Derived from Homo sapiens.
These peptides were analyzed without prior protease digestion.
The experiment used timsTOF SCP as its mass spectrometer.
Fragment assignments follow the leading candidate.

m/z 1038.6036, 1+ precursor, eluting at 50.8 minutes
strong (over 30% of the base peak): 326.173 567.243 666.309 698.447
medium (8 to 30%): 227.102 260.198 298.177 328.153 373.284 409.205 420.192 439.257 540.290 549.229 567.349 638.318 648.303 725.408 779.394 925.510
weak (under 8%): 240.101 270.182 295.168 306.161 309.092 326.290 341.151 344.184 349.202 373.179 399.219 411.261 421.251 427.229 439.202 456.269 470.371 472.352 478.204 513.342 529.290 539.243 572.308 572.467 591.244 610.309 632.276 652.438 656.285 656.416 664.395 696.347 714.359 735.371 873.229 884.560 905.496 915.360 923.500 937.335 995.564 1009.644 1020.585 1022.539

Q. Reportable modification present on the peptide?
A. The answer is yes: cyclisation to pyroglutamate on the N-terminus.

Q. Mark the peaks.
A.
| m/z | ion |
|---|---|
| 260.198 | y2 |
| 373.284 | y3 |
| 472.352 | y4 |
| 698.447 | y6 |
| 240.101 | b2 |
| 341.151 | b3 |
| 567.243 | b5 |
| 666.309 | b6 |
| 779.394 | b7 |
| 420.192 | b4-H2O |
| 549.229 | b5-H2O |
| 648.303 | b6-H2O |
| 539.243 | a5 |
| 638.318 | a6 |
| 1020.585 | precursor-H2O |
| 227.102 | PE internal |
| 326.173 | PEV internal |
| 328.153 | TPE internal |
| 439.257 | PEVI internal |
| 567.349 | PEVIK internal |

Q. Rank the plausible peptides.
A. [Gln->pyro-Glu]-QQTPEVIKI (confidence 99%)

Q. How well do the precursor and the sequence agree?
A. The expected m/z is 1038.5830, making the error +19.8 ppm.